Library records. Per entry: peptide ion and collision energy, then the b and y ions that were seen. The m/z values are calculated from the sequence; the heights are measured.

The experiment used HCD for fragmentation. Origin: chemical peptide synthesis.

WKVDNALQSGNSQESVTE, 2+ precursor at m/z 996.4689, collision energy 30
148.0604 190 y1+
249.1081 999 y2+
315.1815 240 b2+
348.1765 50 y3+
414.2500 160 b3+
435.2086 50 y4+
529.2769 160 b4+
643.3198 100 b5+
650.8177 60 b12++
692.3098 40 y6+
714.8469 60 b13++
779.3682 100 b14++
822.8843 70 b15++
827.4410 380 b7+
872.4185 60 b16++
955.4996 420 b8+
1042.5316 160 b9+
1099.5531 80 b10+
1165.4967 50 y11+
1213.5961 160 b11+
1300.6281 100 b12+
1428.6866 70 b13+
1557.7292 100 b14+

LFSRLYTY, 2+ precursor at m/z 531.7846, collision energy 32
182.0812 669 y1+
261.1598 120 b2+
283.1288 340 y2+
504.2929 170 b4+
617.3770 130 b5+
715.3774 40 y5+
780.4403 360 b6+
802.4094 999 y6+
881.4880 190 b7+
949.4778 460 y7+

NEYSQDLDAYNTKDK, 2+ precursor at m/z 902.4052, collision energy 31
147.1128 90 y1+
244.0928 999 b2+
262.1397 170 y2+
390.2347 110 y3+
407.1561 539 b3+
491.2824 140 y4+
494.1881 230 b4+
605.3253 270 y5+
622.2467 40 b5+
655.8148 50 y11++
699.3308 150 y12++
737.2737 80 b6+
768.3887 230 y6+
780.8625 400 y13++
839.4258 410 y7+
845.3837 60 y14++
850.3577 90 b7+
954.4527 390 y8+
1036.4218 50 b9+
1067.5367 290 y9+
1182.5637 420 y10+
1310.6223 140 y11+
1397.6543 529 y12+
1560.7177 180 y13+

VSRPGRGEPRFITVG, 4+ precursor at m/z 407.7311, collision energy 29
175.1077 50 y2+
327.1957 20 b6++
343.2088 10 b3+
364.8722 70 b10+++
413.8950 90 b11+++
420.2278 120 b8++
451.5897 300 b12+++
481.2723 30 y13+++
485.2723 999 b13+++
510.2830 699 y14+++
518.2950 90 b14+++
643.3542 30 y12++
676.8809 20 b12++
727.4048 30 b13++

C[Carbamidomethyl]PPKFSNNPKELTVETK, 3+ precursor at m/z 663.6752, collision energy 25
147.1128 166 y1+
248.1605 833 y2+
753.8936 166 y13++
819.4458 166 y7+
866.4674 999 y15++
871.4326 500 b15++

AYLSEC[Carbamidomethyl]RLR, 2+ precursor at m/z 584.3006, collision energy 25
175.1190 892 y1+
235.1077 967 b2+
288.2030 118 y2+
302.6710 999 y4++
348.1918 344 b3+
435.2238 107 b4+
467.2504 483 y7++
548.7820 258 y8++
604.3348 440 y4+
820.4094 236 y6+
880.3982 269 b7+
993.4822 569 b8+

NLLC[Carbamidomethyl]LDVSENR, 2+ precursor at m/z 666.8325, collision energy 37
175.1190 140 y1+
228.1343 490 b2+
289.1619 250 y2+
341.2183 370 b3+
418.2045 60 y3+
501.2490 20 b4+
505.2365 270 y4+
604.3049 699 y5+
719.3318 539 y6+
832.4159 539 y7+
992.4466 999 y8+
1105.5306 579 y9+

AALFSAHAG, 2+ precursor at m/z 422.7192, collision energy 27
143.0815 440 b2+
147.0764 20 y2+
256.1656 270 b3+
284.1353 370 y3+
295.1401 40 y6++
351.6821 140 y7++
355.1725 130 y4+
442.2045 739 y5+
589.2729 999 y6+
698.3621 20 b7+
702.3569 400 y7+
773.3940 70 y8+